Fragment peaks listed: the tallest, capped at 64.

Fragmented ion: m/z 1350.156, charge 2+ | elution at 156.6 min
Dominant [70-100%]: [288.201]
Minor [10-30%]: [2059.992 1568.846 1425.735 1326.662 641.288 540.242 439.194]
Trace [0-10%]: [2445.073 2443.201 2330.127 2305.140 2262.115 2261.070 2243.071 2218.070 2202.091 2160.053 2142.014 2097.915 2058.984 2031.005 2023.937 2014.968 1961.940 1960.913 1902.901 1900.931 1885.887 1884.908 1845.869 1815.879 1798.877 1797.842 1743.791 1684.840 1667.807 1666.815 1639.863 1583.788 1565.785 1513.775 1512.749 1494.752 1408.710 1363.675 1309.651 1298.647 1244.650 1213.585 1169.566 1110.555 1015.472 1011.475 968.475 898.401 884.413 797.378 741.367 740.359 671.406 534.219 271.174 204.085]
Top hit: LTTPTYGDLNHLVSATMSGVTTC(+47.98)LR (90%)
Mods: trioxidation on C23; Monoisotopic mass: 2698.2942 Da; Intensity explained: 77%; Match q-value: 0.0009; Observed mass: 2698.297 Da; Residues whose order the peaks leave open: L1-H11, L24-R25
Annotated peaks: 271.17 is y2-NH3, 288.20 is y2, 439.19 is y3, 534.22 is internal PTYGD, 540.24 is y4, 641.29 is y5, 740.36 is y6, 797.38 is y7, 884.41 is y8, 1213.59 is b11, 1309.65 is b12-NH3, 1326.66 is b12, 1408.71 is b13-NH3, 1425.74 is b13, 1494.75 is b14-H2O, 1512.75 is b14, 1565.79 is b15-H2O, 1583.79 is b15, 1666.82 is b16-H2O, 1667.81 is b16-NH3, 1684.84 is b16, 1797.84 is b17-H2O, 1798.88 is b17-NH3, 1815.88 is b17, 1884.91 is b18-H2O, 1885.89 is b18-NH3, 1902.90 is b18, 2031.01 is a20, 2058.98 is b20, 2059.99 is b20 isotope, 2142.01 is b21-H2O, 2160.05 is b21, 2243.07 is b22-H2O, 2261.07 is b22

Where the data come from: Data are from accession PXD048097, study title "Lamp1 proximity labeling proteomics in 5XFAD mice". Sample origin: Mus musculus. Recorded for this sample: treatment: proximity labeling with Lamp1 bait. The protease here was trypsin. Measured on Q Exactive (HCD).